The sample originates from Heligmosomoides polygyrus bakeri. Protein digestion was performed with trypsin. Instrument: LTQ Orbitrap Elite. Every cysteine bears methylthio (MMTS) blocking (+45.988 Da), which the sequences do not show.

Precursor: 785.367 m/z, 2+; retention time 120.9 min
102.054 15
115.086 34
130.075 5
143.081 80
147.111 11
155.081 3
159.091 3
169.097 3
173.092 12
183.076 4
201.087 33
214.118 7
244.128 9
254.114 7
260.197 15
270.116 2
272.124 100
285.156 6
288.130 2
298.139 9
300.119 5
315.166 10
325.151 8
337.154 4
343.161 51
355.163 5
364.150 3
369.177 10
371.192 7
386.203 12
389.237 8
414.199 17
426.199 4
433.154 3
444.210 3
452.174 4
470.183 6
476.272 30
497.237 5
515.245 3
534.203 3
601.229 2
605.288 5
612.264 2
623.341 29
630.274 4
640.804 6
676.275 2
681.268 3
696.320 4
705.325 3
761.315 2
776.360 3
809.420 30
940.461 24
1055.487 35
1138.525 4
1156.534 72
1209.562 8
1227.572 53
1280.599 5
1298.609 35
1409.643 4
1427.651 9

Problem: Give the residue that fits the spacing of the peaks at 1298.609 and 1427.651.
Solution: Subtraction gives 129.042, which matches the residue mass of glutamate (E) (129.043).

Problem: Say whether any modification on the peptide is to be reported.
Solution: No modification to report.

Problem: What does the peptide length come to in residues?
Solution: Residue count: 14.

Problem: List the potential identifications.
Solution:
  AAEAATDMWFSELK (0.99)

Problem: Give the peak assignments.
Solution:
mz,ion
102.054,imm E
115.086,a2
143.081,b2
147.111,y1
155.081,internal AT-H2O
159.091,imm W
173.092,internal AT
183.076,internal AE-H2O
201.087,internal AE
244.128,a3
254.114,b3-H2O
260.197,y2
272.124,b3
315.166,a4
325.151,b4-H2O
343.161,b4
364.150,internal FSE
386.203,a5
389.237,y3
414.199,b5
433.154,internal DMW
476.272,y4
497.237,b6-H2O
515.245,b6
534.203,internal TDMW
605.288,y10-H2O²⁺
612.264,b7-H2O
623.341,y5
630.274,b7
640.804,y11-H2O²⁺
705.325,y12-H2O²⁺
761.315,b8
776.360,parent-H2O²⁺
809.420,y6
940.461,y7
1055.487,y8
1138.525,y9-H2O
1156.534,y9
1209.562,y10-H2O
1227.572,y10
1280.599,y11-H2O
1298.609,y11
1409.643,y12-H2O
1427.651,y12

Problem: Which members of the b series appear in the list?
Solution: b2, b3, b4, b5, b6, b7 and b8.